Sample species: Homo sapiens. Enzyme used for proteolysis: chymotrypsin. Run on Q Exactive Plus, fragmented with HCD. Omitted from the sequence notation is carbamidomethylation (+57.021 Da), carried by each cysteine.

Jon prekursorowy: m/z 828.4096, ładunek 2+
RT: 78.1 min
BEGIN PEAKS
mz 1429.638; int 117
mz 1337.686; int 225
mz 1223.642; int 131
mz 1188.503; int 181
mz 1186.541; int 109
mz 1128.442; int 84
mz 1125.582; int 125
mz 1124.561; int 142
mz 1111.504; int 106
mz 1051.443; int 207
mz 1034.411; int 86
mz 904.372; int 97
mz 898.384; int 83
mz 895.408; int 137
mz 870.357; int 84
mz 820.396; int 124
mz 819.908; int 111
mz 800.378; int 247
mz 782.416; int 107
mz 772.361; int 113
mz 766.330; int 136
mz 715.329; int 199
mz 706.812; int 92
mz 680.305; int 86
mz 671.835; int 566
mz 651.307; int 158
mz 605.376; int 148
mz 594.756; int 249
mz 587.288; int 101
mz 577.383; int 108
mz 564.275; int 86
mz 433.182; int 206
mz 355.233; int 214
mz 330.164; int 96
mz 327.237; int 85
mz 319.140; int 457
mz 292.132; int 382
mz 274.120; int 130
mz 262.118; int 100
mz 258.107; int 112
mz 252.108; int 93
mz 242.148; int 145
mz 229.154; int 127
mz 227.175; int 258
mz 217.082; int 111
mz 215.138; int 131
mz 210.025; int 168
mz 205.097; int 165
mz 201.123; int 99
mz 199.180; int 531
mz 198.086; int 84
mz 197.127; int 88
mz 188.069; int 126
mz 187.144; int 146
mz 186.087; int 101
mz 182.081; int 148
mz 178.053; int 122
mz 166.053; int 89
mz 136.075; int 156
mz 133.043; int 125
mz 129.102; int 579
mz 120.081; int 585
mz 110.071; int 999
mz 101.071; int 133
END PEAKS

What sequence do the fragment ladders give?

Neutral mass 1654.805 Da (precursor m/z 828.4096, 2+).

y series, C-terminal end first, starting from the mass of water plus a proton (19.018):
y1 182.081: +163.063 = Y
y2 319.140: +137.059 = H
y3 433.182: +114.042 = N
y? 904.372: +471.190 = a gap (residues unknown)
y? 1051.443: +147.071 = F
y? 1188.503: +137.060 = H
y? 1429.638: +241.135 = possibly L/I + Q (order not shown)
Gap from the last y ion to MH+: 226.17 = tentatively L/I + L/I

b series from the N-terminal end, starting value H+ (1.007):
b2 227.175: +226.168 = tentatively L/I + L/I
b? 355.233: +128.058 = possibly Q, or A + G (order not shown)
b? 605.376: +250.143 = possibly H + L/I (order not shown)
b? 1124.561: +519.185 = a gap (residues unknown)
b? 1223.642: +99.081 = V
b? 1337.686: +114.044 = N
How far from the last b ion to MH+ minus water? 300.12 = possibly H + Y, or N + W (order not shown)

Between the cleavages of b 355.233 and y 1188.503, by the precursor mass: 113.08 = L/I
Between the cleavages of b 1124.561 and y 904.372, by the precursor mass: 372.11 = a gap (residues unknown)

Partial sequence: <gap 226.168><gap 128.058>LHF<gap 372.11>VNHY. L stands for leucine or isoleucine, which have the same mass.

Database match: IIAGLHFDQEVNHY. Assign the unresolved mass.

226.168 Da is II, whose residues add up to 226.168.
128.058 Da is AG, whose residues add up to 128.059.
372.11 Da is DQE, whose residues add up to 372.128.
Calculated mass 1654.810 Da; observed 1654.805 Da.

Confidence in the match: 0.99
Peak identities: Q immonium at 101.071, H immonium at 110.071, F immonium at 120.081, Y immonium at 136.075, y1+ at 182.081, a2+ at 199.180, b2+ at 227.175, int(IAG) at 242.148, int(NH) at 252.108, int(QE) at 258.107, y2+ at 319.140, a4+ at 327.237, b4+ at 355.233, y3+ at 433.182, a6+ at 577.383, y9++ at 594.756, b6+ at 605.376, y12-NH3++ at 706.812, y12++ at 715.329, y7+ at 904.372, y8-NH3+ at 1034.411, y8+ at 1051.443, b10+ at 1124.561, y9+ at 1188.503, b11+ at 1223.642, b12+ at 1337.686, y12+ at 1429.638